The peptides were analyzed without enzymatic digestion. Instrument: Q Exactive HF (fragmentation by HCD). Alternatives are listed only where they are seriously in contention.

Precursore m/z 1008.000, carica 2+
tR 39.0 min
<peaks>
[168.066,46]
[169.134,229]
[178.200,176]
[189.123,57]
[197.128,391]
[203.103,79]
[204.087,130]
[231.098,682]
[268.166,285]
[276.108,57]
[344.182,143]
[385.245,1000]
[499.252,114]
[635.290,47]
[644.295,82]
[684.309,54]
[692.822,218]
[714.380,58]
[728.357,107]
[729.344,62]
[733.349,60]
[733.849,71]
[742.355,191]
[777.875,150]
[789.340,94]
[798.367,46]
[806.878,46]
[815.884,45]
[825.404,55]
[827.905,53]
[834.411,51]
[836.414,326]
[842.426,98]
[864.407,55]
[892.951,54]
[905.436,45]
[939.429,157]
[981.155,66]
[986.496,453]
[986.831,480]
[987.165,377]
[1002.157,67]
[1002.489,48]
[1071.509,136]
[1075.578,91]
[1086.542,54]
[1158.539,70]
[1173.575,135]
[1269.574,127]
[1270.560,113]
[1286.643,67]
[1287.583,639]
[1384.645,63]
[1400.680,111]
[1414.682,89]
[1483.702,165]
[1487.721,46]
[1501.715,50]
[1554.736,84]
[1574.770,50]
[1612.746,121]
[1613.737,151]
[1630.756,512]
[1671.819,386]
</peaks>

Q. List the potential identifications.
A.
  TEIPSSNLSKDNQSEPVAV (0.99)

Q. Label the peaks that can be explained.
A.
189.123: y2+
385.245: y4+
1086.542: y10+
1173.575: y11+
1487.721: y14+
1574.770: y15+
1671.819: y16+
836.414: y16++
892.951: y17++
231.098: b2+
344.182: b3+
729.344: b7+
842.426: b8+
1414.682: b13+
1501.715: b14+
1630.756: b15+
815.884: b15++
864.407: b16++
827.905: y16-NH3++
825.404: b8-NH3+
1483.702: b14-H2O+
742.355: b14-H2O++
1612.746: b15-H2O+
1613.737: b15-NH3+
806.878: b15-H2O++
905.436: b17-NH3++
203.103: a2+
169.134: internal-PV-CO
197.128: internal-PV
268.166: internal-PVA
499.252: internal-PSSNL

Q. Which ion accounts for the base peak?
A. m/z 385.245 is labelled y4+, which refers to the last 4 residues (PVAV), charge 1+.

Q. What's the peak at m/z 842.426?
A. It is b8+ at m/z 842.426: the first 8 residues (TEIPSSNL), charge 1+.

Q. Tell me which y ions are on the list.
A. y2, y4, y10, y11, y14, y15, y16 and y17.

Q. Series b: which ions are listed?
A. b2, b3, b7, b8, b13, b14, b15 and b16.